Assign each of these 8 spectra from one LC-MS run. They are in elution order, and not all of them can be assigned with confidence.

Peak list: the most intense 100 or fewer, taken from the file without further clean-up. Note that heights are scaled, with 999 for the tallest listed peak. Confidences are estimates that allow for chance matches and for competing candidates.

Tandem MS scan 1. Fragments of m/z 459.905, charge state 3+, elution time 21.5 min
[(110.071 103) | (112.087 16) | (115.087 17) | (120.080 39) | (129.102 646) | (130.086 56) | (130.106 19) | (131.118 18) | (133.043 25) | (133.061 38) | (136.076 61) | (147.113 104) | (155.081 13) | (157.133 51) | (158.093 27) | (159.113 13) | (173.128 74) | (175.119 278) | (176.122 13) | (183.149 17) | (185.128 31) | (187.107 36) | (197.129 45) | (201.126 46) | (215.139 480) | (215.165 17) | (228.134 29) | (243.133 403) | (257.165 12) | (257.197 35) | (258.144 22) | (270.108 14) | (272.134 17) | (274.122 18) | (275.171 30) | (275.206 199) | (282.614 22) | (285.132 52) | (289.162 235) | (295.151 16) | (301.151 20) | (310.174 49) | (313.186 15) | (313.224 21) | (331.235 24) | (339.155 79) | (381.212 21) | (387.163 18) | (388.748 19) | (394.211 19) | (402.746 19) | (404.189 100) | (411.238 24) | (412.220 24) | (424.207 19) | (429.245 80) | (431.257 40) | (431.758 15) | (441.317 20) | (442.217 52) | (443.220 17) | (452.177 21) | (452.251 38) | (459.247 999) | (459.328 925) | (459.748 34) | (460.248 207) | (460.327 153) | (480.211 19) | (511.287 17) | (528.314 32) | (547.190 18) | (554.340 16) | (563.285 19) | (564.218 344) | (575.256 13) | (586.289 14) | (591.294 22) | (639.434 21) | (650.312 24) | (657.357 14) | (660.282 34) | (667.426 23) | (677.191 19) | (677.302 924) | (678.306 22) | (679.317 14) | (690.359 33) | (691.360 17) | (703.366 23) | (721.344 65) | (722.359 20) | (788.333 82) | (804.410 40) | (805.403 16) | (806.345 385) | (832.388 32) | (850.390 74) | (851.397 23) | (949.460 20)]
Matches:
  KNSVVEAS(-18.01)EAAYK 0.35
  KNSVVEASE(-18.01)AAYK 0.05
  other 0.60
Fragment ions under the best match: 129.102: y1-H2O | 130.086: y1-NH3 | 130.106: y1-H2O M+1 | 136.076: Imm-Y | 147.113: y1 | 310.174: y2 | 381.212: y3 | 411.238: b4-H2O | 412.220: b4-NH3 | 429.245: b4 | 452.251: y4 | 511.287: b5-NH3 | 528.314: b5 | 563.285: y5-H2O | 650.312: y6 | 657.357: b6 | 721.344: y7 | 832.388: y8-H2O | 850.390: y8 | 851.397: y8 M+1 | 949.460: y9

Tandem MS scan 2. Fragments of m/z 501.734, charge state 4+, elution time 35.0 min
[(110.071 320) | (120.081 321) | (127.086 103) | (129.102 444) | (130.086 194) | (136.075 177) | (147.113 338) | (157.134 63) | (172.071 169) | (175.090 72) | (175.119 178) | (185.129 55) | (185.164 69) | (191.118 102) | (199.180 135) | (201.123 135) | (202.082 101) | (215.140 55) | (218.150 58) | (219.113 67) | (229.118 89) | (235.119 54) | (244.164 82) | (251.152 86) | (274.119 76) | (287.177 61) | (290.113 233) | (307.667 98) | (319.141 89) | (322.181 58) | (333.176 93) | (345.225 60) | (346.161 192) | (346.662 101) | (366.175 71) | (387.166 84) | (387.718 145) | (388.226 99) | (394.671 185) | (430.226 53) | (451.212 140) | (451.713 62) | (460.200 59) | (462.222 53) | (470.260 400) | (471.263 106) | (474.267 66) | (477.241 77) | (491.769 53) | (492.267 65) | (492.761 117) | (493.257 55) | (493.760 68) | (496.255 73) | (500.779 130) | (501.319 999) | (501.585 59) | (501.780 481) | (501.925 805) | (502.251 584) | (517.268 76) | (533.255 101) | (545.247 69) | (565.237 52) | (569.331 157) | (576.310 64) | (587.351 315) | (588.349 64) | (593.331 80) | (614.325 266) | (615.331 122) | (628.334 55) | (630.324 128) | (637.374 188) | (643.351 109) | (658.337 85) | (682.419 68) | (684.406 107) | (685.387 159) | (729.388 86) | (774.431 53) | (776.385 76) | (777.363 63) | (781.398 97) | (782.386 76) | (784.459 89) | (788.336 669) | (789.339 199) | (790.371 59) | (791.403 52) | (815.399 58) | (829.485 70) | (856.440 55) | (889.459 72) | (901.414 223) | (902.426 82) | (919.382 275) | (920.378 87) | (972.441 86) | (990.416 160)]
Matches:
  LC(+57.02)RVEQDLAMGT(-18.01)DAEGEK 0.65
  LC(+57.02)RVEQDLAMGTD(-18.01)AEGEK 0.25
Protein: Syntaxin-binding protein 1 (STXBP1, P61764)
Fragment ions under the best match: 129.102: y1-H2O | 130.086: y1-NH3 | 147.113: y1 | 274.119: b2 | 333.176: y3 | 394.671: y8++ | 430.226: b3 | 451.212: b7++ | 451.713: b7++ M+1 | 460.200: y9++ | 462.222: y4 | 533.255: y5 | 545.247: internal C(+57.02)RVE | 658.337: b5 | 788.336: y8 | 789.339: y8 M+1 | 901.414: b7 | 902.426: b7 M+1 | 919.382: y9 | 920.378: y9 M+1 | 990.416: y10

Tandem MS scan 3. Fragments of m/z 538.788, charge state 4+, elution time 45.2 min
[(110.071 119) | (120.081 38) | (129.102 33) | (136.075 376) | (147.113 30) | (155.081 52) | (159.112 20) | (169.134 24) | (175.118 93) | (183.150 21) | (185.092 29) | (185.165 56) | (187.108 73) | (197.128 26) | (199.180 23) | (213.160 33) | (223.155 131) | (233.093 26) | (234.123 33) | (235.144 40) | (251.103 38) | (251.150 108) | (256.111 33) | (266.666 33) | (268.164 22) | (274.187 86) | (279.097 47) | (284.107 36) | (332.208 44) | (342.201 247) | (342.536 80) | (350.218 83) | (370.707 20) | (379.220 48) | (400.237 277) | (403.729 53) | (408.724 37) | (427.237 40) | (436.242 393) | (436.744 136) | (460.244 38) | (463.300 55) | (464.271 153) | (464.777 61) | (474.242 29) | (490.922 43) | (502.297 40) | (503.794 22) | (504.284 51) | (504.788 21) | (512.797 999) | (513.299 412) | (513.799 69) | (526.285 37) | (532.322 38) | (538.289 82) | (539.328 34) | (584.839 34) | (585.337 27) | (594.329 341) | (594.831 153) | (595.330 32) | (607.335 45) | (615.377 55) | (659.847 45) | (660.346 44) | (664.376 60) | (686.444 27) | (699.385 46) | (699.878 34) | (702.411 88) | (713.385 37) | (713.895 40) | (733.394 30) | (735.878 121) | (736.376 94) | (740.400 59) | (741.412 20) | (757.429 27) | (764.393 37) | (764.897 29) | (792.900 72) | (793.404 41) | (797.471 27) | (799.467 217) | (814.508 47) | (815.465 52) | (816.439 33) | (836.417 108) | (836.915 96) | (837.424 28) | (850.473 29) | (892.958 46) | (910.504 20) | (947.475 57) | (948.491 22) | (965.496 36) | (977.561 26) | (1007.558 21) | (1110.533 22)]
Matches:
  HIVLSGGST(-18.01)MYPGLPSRLER 0.50
  HIVLSGGS(-18.01)TMYPGLPSRLER 0.25
  HIVLS(-18.01)GGSTMYPGLPSRLER 0.15
Protein: Actin-related protein 2 (ACTR2, P61160)
Fragment ions under the best match: 110.071: Imm-H | 136.075: Imm-Y | 155.081: internal PG | 175.118: y1 | 185.092: internal PS | 185.165: internal IV-CO | 213.160: internal IV | 223.155: a2 | 251.150: b2 | 266.666: b5-H2O++ | 268.164: internal PGL | 332.208: b3-H2O | 342.201: y9+++ | 342.536: y9+++ M+1 | 350.218: b3 | 370.707: y6-NH3++ | 379.220: y6++ | 408.724: b9-H2O++ | 463.300: b4 | 464.271: y8++ | 464.777: y8++ M+1 | 474.242: b10-H2O++ | 503.794: y9-H2O++ | 504.284: y9-NH3++ | 504.788: y9-NH3++ M+1 | 512.797: y9++ | 513.299: y9++ M+1 | 513.799: y9++ M+2 | 532.322: b5-H2O | 594.329: y10++ | 594.831: y10++ M+1 | 595.330: y10++ M+2 | 659.847: y11++ | 660.346: y11++ M+1 | 664.376: b7 | 733.394: b8-H2O | 735.878: y13-H2O++ | 736.376: y13-H2O++ M+1 | 740.400: y6-NH3 | 757.429: y6 | 764.393: y14-H2O++ | 764.897: y14-H2O++ M+1 | 792.900: y15-H2O++ | 793.404: y15-H2O++ M+1 | 816.439: b9-H2O | 836.417: y16-H2O++ | 836.915: y16-H2O++ M+1 | 837.424: y16-H2O++ M+2 | 892.958: y17-H2O++ | 910.504: y8-NH3 | 947.475: b10-H2O | 1007.558: y9-NH3 | 1110.533: b11-H2O

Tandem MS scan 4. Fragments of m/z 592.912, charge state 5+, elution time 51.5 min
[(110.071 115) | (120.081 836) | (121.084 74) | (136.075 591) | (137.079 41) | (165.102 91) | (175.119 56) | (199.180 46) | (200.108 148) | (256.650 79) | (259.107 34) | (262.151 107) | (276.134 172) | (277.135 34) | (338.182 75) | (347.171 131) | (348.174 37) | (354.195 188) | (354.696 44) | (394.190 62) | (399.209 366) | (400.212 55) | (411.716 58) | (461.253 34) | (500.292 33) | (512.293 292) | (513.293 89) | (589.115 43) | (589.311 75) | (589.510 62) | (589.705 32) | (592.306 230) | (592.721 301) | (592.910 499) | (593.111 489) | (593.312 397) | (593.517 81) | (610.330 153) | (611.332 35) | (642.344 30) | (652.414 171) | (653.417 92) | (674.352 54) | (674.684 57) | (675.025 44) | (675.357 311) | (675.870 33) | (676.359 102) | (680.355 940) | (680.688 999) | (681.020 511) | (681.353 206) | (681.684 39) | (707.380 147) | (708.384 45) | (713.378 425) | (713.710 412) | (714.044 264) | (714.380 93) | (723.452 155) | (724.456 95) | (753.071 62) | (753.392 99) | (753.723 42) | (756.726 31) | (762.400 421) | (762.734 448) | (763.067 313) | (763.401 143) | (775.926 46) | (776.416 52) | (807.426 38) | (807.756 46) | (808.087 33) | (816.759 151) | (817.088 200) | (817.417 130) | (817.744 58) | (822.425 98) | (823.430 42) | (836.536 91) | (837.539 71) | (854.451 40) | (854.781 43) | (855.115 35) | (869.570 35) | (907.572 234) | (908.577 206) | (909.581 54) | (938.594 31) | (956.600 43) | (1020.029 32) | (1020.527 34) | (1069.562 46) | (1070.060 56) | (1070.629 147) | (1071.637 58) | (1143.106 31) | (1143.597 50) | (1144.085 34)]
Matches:
  Q(+0.98)MSLLLRRPPGREAYPGDVFYLHSR as its M+1 isotope 0.85
  other 0.15
Bond coverage: 8 of 24
Residues the ladder does not order: Q1-R8, P9-D18
Fragment ions: 110.071: Imm-H | 120.081: Imm-F | 121.084: Imm-F M+1 | 136.075: Imm-Y | 137.079: Imm-Y M+1 | 175.119: y1 | 200.108: y3++ | 256.650: y4++ | 262.151: y2 | 338.182: y5++ | 399.209: y3 | 400.212: y3 M+1 | 411.716: y6++ | 461.253: y7++ | 500.292: b8++ | 512.293: y4 | 513.293: y4 M+1 | 589.115: precursor-H2O^5 | 589.311: precursor-NH3^5 | 589.510: precursor-NH3^5 M+1 | 675.357: y5 | 676.359: y5 M+1 | 680.355: b18+++ | 680.688: b18+++ M+1 | 681.020: b18+++ M+2 | 681.353: b18+++ M+3 | 713.378: b19+++ | 713.710: b19+++ M+1 | 714.044: b19+++ M+2 | 714.380: b19+++ M+3 | 762.400: b20+++ | 762.734: b20+++ M+1 | 763.067: b20+++ M+2 | 763.401: b20+++ M+3 | 816.759: b21+++ | 817.088: b21+++ M+1 | 817.417: b21+++ M+2 | 822.425: y6 | 823.430: y6 M+1 | 854.451: b22+++ | 854.781: b22+++ M+1 | 855.115: b22+++ M+2 | 1020.029: b18++ | 1020.527: b18++ M+1 | 1069.562: b19++ | 1070.060: b19++ M+1 | 1143.106: b20++

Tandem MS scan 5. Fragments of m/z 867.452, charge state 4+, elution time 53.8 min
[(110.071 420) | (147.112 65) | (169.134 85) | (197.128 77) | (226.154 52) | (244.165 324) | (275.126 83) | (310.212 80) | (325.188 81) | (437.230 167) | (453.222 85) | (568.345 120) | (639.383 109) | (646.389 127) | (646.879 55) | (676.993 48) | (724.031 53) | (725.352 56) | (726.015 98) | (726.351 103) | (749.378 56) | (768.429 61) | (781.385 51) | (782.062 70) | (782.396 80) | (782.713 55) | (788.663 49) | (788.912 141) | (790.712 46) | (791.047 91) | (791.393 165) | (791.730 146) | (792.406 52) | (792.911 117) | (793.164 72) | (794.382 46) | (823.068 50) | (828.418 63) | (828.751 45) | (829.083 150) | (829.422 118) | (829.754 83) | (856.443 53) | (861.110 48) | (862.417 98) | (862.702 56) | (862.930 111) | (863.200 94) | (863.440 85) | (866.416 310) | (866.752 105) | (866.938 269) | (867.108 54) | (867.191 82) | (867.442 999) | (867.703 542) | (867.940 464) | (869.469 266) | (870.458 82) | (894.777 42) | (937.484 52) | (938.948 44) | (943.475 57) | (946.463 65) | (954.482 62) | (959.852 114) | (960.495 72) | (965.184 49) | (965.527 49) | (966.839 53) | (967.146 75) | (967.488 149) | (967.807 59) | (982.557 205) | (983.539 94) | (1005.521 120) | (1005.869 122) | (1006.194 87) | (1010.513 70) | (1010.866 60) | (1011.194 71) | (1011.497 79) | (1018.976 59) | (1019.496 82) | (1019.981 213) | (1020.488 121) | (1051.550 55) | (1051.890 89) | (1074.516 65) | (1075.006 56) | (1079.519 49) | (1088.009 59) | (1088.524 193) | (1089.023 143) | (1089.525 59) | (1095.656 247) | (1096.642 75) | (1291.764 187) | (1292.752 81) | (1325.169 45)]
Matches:
  IW(+15.99)HHTFYNELRVAPEEHPVLLTEAPLNPK 0.15
  IWHH(+15.99)TFYNELRVAPEEHPVLLTEAPLNPK 0.10
  IWHHTFYNELRVAP(+15.99)EEHPVLLTEAPLNPK 0.05
  other 0.70
Fragment ions under the best match: 110.071: Imm-H | 147.112: y1 | 169.134: internal PV-CO | 197.128: internal PV | 226.154: y2-H2O | 244.165: y2 | 275.126: internal HH | 310.212: internal PVL | 325.188: internal PLN | 453.222: b3 | 568.345: y5 | 639.383: y6 | 646.389: y12++ | 726.015: b17+++ | 726.351: b17+++ M+1 | 768.429: y7 | 788.663: y27++++ | 788.912: y27++++ M+1 | 791.393: b19+++ | 791.730: b19+++ M+1 | 829.083: b20+++ | 829.422: b20+++ M+1 | 829.754: b20+++ M+2 | 863.200: precursor-NH3++++ | 869.469: y8 | 943.475: b23+++ | 946.463: b15-H2O++ | 959.852: y25+++ | 967.146: b24+++ | 967.488: b24+++ M+1 | 982.557: y9 | 1005.521: y26+++ | 1011.497: b16-NH3++ | 1019.981: b16++ | 1020.488: b16++ M+1 | 1079.519: b17-H2O++ | 1088.524: b17++ | 1089.023: b17++ M+1 | 1089.525: b17++ M+2 | 1095.656: y10 | 1291.764: y12

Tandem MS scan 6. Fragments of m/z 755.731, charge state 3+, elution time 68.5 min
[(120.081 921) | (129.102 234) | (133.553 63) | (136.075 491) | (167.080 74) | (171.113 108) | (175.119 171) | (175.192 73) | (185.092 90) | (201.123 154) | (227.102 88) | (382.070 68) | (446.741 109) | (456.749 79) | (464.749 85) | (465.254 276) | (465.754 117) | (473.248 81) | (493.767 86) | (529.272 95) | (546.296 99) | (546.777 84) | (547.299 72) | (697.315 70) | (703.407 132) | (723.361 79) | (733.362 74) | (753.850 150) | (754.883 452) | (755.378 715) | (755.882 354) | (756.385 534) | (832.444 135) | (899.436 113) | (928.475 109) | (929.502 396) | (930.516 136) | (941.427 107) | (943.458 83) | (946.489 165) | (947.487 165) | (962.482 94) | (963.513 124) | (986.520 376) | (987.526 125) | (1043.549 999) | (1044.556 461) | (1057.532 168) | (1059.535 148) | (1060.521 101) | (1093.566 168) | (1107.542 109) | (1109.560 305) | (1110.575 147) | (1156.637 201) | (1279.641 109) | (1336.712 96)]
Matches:
  EFRLP(+15.99)TTTFIGGPENTLSLR 0.30
  other 0.70
Fragment ions: 120.081: Imm-F | 171.113: internal IG | 175.119: y1 | 201.123: internal LS | 227.102: internal PE | 456.749: y8-NH3++ | 465.254: y8++ | 465.754: y8++ M+1 | 493.767: y9++ | 529.272: b4-NH3 | 546.296: b4 | 546.777: b9-NH3++ | 547.299: b4 M+1 | 703.407: y6 | 832.444: y7 | 929.502: y8 | 962.482: b8 | 986.520: y9 | 987.526: y9 M+1 | 1043.549: y10 | 1044.556: y10 M+1 | 1109.560: b9 | 1156.637: y11 | 1279.641: b11 | 1336.712: b12

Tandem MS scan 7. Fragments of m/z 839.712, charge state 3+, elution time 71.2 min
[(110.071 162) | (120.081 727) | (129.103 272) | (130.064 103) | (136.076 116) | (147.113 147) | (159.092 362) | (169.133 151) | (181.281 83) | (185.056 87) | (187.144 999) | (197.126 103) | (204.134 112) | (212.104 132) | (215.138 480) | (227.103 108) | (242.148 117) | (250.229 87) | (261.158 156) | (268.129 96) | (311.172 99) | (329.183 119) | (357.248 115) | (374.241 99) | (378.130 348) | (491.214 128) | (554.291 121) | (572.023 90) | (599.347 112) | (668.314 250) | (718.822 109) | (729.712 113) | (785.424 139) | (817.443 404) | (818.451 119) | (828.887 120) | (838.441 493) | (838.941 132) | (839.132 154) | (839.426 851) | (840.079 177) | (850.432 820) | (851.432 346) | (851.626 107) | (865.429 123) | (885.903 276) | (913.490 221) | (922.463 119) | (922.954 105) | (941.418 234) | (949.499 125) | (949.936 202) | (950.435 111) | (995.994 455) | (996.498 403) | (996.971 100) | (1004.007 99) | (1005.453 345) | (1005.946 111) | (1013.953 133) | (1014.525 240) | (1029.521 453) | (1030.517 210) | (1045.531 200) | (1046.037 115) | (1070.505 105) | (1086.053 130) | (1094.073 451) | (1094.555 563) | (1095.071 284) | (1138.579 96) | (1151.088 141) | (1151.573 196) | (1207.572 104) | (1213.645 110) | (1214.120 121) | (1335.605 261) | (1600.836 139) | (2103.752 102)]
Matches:
  DDFLQQNGYTPYDRFCPFYK 0.90
Bond coverage: 7 of 19
Residues the ladder does not order: D1-F3, G8-T10, P11-Y19
Fragment ions: 120.081: Imm-F | 129.103: y1-H2O | 136.076: Imm-Y | 147.113: y1 | 378.130: b3 | 491.214: b4 | 668.314: y10++ | 828.887: y13++ | 885.903: y14++ | 941.418: y15-NH3++ | 949.936: y15++ | 950.435: y15++ M+1 | 1005.453: y16-NH3++ | 1013.953: y16++ | 1070.505: y17++

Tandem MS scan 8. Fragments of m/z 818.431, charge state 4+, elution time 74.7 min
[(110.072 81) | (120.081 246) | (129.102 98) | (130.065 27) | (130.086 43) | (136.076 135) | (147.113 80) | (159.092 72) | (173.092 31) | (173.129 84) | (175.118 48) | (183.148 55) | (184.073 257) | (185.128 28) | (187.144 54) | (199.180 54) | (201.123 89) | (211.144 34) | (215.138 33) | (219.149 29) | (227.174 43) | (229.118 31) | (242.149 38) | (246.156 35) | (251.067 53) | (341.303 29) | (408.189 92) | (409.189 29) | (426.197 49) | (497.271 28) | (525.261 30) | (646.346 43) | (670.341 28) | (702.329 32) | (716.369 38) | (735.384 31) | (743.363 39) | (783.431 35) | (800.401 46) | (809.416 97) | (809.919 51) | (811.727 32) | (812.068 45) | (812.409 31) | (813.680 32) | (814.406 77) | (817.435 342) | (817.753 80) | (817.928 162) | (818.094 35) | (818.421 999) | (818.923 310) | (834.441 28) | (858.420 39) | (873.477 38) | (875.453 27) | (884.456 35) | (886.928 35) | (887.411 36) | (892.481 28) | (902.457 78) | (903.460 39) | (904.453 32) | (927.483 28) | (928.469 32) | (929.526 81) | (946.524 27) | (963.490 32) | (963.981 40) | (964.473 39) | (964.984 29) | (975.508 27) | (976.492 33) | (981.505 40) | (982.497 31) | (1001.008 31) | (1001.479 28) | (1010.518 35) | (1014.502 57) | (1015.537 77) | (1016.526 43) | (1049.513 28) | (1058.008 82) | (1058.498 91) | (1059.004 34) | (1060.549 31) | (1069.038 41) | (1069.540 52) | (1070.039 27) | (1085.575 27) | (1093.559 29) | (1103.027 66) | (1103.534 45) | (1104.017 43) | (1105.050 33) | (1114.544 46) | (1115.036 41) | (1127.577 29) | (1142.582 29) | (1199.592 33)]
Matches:
  RPWEEGNREDGYLLGLDNLIGILASLAER as its M+1 isotope 0.70
  other 0.30
Fragment ions: 136.076: Imm-Y | 159.092: Imm-W | 175.118: y1 | 426.197: b7-H2O++ | 646.346: y6 | 743.363: b19+++ | 813.680: precursor-H2O++++ | 858.420: b14++ | 875.453: b23+++ | 886.928: b15++ | 929.526: y9 | 1058.008: b18++ | 1114.544: b19++ | 1115.036: b19++ M+1 | 1199.592: b21++

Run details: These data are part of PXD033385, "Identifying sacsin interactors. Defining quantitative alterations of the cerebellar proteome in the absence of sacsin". Species listed for the study: Homo sapiens and Mus musculus. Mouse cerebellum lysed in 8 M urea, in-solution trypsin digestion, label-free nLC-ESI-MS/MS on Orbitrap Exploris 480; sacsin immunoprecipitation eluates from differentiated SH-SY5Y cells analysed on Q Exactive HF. The sample: strain: C57BL/6; material: cerebellum; genotype: wild type; extract: whole tissue lysate (8 M urea); method: Orbitrap Exploris 480. Digestion enzyme: trypsin. The method of fragmentation was HCD.